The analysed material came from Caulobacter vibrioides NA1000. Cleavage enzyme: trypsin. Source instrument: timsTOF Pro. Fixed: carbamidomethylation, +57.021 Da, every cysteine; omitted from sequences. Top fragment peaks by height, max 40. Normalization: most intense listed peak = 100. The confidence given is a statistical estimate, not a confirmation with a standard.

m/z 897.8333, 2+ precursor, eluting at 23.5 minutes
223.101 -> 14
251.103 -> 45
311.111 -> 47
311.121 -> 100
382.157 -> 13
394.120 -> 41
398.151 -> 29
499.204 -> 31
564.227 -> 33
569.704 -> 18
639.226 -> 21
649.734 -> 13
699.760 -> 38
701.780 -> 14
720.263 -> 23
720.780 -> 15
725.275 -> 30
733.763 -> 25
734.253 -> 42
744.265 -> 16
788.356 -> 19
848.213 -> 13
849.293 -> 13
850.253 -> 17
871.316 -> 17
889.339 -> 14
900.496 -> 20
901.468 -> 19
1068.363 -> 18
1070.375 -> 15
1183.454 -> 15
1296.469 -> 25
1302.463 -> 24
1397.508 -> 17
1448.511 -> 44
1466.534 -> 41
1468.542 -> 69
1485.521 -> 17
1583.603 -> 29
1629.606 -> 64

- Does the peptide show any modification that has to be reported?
  No modification to report.

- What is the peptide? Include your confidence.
  DYDVAYHDDSDTSYE
Match probability: 0.99

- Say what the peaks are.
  {"311.121": "y2", "251.103": "a2", "394.120": "b3", "1466.534": "b13-H2O", "564.227": "b5", "499.204": "y4", "398.151": "y3", "733.763": "b13-H2O^2", "1302.463": "y11", "1068.363": "y9", "1397.508": "b12"}

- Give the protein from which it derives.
  Nucleotidyltransferase family protein (CCNA_03330, A0A0H3CBB4), residues 60 to 74.

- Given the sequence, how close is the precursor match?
  Theoretical m/z = 897.8343, thus error = -1.1 ppm.